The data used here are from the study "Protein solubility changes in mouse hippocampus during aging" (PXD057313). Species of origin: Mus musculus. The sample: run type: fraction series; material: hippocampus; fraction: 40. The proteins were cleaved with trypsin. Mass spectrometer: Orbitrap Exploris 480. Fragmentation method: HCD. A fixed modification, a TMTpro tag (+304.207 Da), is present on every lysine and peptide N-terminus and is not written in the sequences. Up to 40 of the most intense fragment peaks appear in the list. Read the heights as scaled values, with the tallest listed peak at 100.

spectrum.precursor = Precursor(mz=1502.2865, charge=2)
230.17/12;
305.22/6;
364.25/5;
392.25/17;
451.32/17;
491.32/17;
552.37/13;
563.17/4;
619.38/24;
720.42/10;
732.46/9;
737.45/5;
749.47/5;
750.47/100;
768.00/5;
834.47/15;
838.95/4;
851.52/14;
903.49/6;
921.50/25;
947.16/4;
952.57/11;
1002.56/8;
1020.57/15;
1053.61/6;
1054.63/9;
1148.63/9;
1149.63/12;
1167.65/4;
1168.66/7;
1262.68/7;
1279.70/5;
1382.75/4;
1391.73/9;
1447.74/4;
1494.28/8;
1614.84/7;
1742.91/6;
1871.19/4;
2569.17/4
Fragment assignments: 451.32 is y1 +K, 552.37 is y2 +T, 750.47 is y4 +PT, 851.52 is y5 +T, 952.57 is y6 +T, 1053.61 is y7 +T, 1167.65 is y8 +N, 1382.75 is y10 +SQ, 392.25 is b1 +S, 491.32 is b2 +V, 619.38 is b3 +Q, 720.42 is b4 +T, 834.47 is b5 +N, 921.50 is b6 +S, 1020.57 is b7 +V, 1148.63 is b8 +Q, 1262.68 is b9 +N, 1447.74 is b11 +QG, 732.46 is y4-H2O, 903.49 is b6-H2O, 1002.56 is b7-H2O, 364.25 is a1, 305.22 is intact tag, 1149.63 is b8 M+1
Hits:
1. SVQTNSVQNQGSSSQNTTTPTTK: confident, 99%
Elemental formula: C110[13C]14H209N33[15N]4O48
Precursor error: +6.1 ppm
Matched intensity: 78%
Taxon: Mus musculus
Measured neutral mass: 3002.558 Da
Order taken from the database: Q10-G11, S14-Q15, P20-T21